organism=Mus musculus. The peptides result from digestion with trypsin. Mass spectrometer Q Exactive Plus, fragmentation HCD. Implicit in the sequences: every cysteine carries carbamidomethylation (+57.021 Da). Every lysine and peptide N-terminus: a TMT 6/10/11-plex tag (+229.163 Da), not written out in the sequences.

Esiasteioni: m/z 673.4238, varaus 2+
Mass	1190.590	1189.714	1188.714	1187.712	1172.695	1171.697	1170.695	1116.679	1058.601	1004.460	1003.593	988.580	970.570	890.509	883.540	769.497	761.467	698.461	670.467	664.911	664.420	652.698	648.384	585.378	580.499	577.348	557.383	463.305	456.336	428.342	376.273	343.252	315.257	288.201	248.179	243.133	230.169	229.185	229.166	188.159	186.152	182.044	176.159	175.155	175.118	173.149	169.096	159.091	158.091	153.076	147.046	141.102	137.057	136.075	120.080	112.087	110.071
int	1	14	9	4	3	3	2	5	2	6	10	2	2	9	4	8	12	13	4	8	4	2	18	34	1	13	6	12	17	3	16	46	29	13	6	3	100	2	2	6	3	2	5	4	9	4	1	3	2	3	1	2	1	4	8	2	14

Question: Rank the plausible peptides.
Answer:
1) LLEIANSK (0.99)

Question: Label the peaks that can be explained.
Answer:
376.273 → y1
463.305 → y2
577.348 → y3
648.384 → y4
761.467 → y5
890.509 → y6
1003.593 → y7
343.252 → b1
456.336 → b2
585.378 → b3
698.461 → b4
769.497 → b5
883.540 → b6
970.570 → b7
315.257 → a1
428.342 → a2
557.383 → a3
670.467 → a4
664.420 → precursor-18^2+
664.911 → precursor-17^2+
243.133 → LE internal
230.169 → tag ion

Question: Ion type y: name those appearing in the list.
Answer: y1, y2, y3, y4, y5, y6 and y7.

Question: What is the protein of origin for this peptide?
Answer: Ribosomal RNA processing protein 1 homolog B (Rrp1b, Q91YK2), residues 300 to 307.